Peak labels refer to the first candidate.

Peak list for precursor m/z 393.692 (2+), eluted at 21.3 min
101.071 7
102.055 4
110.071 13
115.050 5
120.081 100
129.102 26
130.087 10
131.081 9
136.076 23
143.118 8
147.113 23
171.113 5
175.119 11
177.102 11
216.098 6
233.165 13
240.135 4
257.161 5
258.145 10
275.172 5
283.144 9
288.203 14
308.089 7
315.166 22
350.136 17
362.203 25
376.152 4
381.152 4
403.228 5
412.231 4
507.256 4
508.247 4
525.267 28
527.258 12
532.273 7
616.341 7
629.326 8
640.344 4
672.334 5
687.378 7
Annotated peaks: 147.113 y1, 275.172 y2, 362.203 y3, 525.267 y4, 672.334 y5, 115.050 b2, 129.102 y1-H2O, 130.087 y1-NH3, 257.161 y2-H2O, 258.145 y2-NH3, 507.256 y4-H2O, 216.098 int. SQ, 101.071 imm. Q, 120.081 imm. F, 136.076 imm. Y
Peptide: GGFYSQK (99%)
Mods: none
Formula: C36H51N9O11
Calculated monoisotopic mass: 785.3708 Da
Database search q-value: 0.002
Precursor neutral mass: 785.369 Da

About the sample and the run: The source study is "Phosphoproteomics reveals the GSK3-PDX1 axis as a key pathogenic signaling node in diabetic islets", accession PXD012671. The study's record names Homo sapiens and Mus musculus. The sample: material: pancreatic islets. The protein sample was treated with trypsin for digestion. MS/MS on Q Exactive, fragmentation by HCD.